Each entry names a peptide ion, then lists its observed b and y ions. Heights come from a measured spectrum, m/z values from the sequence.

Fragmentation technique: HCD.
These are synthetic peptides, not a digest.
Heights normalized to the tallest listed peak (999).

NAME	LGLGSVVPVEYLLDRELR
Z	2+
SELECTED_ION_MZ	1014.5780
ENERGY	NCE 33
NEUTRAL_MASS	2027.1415
Product m/z | relative abundance | Annotation
171.113 | 38 | b2
175.119 | 696 | y1
288.203 | 759 | y2
341.218 | 139 | b4
417.246 | 228 | y3
428.250 | 63 | b5
527.319 | 177 | b6
573.347 | 999 | y4
603.828 | 25 | y9^2
626.387 | 164 | b7
688.374 | 25 | y5
701.888 | 455 | y11^2
751.422 | 190 | y12^2
800.956 | 63 | y13^2
801.458 | 89 | y6
844.473 | 101 | y14^2
872.983 | 114 | y15^2
929.525 | 152 | y16^2
958.036 | 89 | y17^2
1077.605 | 177 | y8
1206.648 | 38 | y9
1402.769 | 392 | y11
1455.809 | 63 | b14
1501.837 | 76 | y12
1740.953 | 38 | b16

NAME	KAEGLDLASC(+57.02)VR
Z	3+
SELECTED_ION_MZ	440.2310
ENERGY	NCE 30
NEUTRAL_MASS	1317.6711
Product m/z | relative abundance | Annotation
175.119 | 80 | y1
200.139 | 20 | b2
261.129 | 50 | y4^2
274.187 | 80 | y2
296.647 | 30 | y5^2
329.182 | 40 | b3
386.203 | 60 | b4
434.218 | 200 | y3
499.287 | 140 | b5
521.250 | 999 | y4
523.253 | 30 | b10^2
592.287 | 639 | y5
614.314 | 799 | b6
705.371 | 60 | y6
727.398 | 290 | b7
798.436 | 40 | b8

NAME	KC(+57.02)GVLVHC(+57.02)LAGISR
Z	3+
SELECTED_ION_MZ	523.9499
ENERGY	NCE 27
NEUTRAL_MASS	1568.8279
Product m/z | relative abundance | Annotation
175.119 | 50 | y1
262.151 | 40 | y2
289.133 | 70 | b2
375.235 | 20 | y3
388.708 | 70 | y7^2
397.721 | 290 | b7^2
432.257 | 240 | y4
445.223 | 30 | b4
457.237 | 430 | y8^2
477.736 | 370 | b8^2
503.294 | 509 | y5
506.771 | 60 | y9^2
534.278 | 210 | b9^2
558.307 | 80 | b5
563.313 | 110 | y10^2
569.797 | 130 | b10^2
598.307 | 40 | b11^2
612.848 | 30 | y11^2
616.378 | 370 | y6
641.358 | 430 | y12^2
654.849 | 30 | b12^2
657.375 | 330 | b6
698.365 | 10 | b13^2
721.374 | 999 | y13^2
776.408 | 549 | y7
794.434 | 90 | b7
913.467 | 180 | y8
954.465 | 10 | b8
1012.536 | 40 | y9
1125.620 | 20 | y10

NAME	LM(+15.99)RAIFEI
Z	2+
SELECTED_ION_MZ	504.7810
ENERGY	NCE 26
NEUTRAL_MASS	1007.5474
Product m/z | relative abundance | Annotation
132.102 | 519 | y1
261.145 | 120 | y2
301.178 | 70 | b5^2
374.712 | 180 | b6^2
408.213 | 120 | y3
417.228 | 50 | b3
439.234 | 490 | b7^2
488.265 | 110 | b4
601.349 | 749 | b5
748.417 | 979 | b6
877.460 | 999 | b7
895.471 | 90 | y7

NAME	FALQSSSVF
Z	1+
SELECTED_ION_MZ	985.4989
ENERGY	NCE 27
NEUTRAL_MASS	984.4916
Product m/z | relative abundance | Annotation
219.113 | 679 | b2
265.155 | 80 | y2
332.197 | 669 | b3
439.219 | 30 | y4
460.255 | 999 | b4
526.251 | 110 | y5
547.287 | 649 | b5
634.320 | 260 | b6
654.309 | 340 | y6
721.352 | 290 | b7
767.393 | 250 | y7
820.420 | 300 | b8

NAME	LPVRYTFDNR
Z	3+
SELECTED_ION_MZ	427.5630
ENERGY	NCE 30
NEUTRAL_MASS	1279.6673
Product m/z | relative abundance | Annotation
175.119 | 40 | y1
211.144 | 20 | b2
289.162 | 500 | y2
404.189 | 70 | y3
486.238 | 60 | y7^2
535.773 | 350 | y8^2
551.257 | 50 | y4
584.299 | 999 | y9^2
652.305 | 20 | y5
815.368 | 30 | y6

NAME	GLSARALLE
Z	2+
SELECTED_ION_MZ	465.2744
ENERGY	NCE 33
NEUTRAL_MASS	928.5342
Product m/z | relative abundance | Annotation
148.060 | 360 | y1
171.113 | 150 | b2
258.145 | 40 | b3
261.145 | 160 | y2
485.283 | 70 | b5
556.320 | 130 | b6
601.367 | 50 | y5
669.404 | 509 | b7
672.404 | 130 | y6
759.436 | 999 | y7
782.488 | 210 | b8

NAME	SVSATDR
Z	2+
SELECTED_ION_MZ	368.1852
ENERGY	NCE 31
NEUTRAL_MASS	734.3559
Product m/z | relative abundance | Annotation
175.119 | 170 | y1
187.108 | 130 | b2
290.146 | 10 | y2
391.194 | 70 | y3
462.231 | 90 | y4
549.263 | 999 | y5

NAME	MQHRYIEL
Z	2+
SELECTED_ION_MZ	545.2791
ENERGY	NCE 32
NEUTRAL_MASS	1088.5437
Product m/z | relative abundance | Annotation
132.102 | 210 | y1
260.106 | 170 | b2
261.145 | 40 | y2
277.137 | 120 | b4^2
358.668 | 330 | b5^2
397.165 | 60 | b3
415.211 | 180 | b6^2
415.730 | 240 | y6^2
479.732 | 300 | b7^2
553.266 | 240 | b4
693.393 | 220 | y5
716.330 | 260 | b5
829.414 | 200 | b6
830.452 | 999 | y6
958.510 | 300 | y7

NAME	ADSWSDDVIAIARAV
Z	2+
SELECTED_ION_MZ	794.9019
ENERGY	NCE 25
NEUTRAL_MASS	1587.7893
Product m/z | relative abundance | Annotation
118.086 | 10 | y1
187.071 | 50 | b2
189.123 | 20 | y2
274.103 | 90 | b3
345.224 | 230 | y3
416.262 | 999 | y4
460.183 | 70 | b4
529.346 | 420 | y5
547.215 | 70 | b5
600.383 | 969 | y6
658.354 | 90 | y12^2
662.242 | 60 | b6
700.844 | 60 | b13^2
701.870 | 50 | y13^2
713.467 | 719 | y7
736.362 | 80 | b14^2
777.269 | 110 | b7
812.535 | 180 | y8
876.337 | 240 | b8
927.562 | 190 | y9
989.421 | 170 | b9
1042.589 | 330 | y10
1060.458 | 190 | b10
1129.621 | 769 | y11
1173.542 | 140 | b11
1244.579 | 20 | b12
1315.700 | 60 | y12
1402.733 | 30 | y13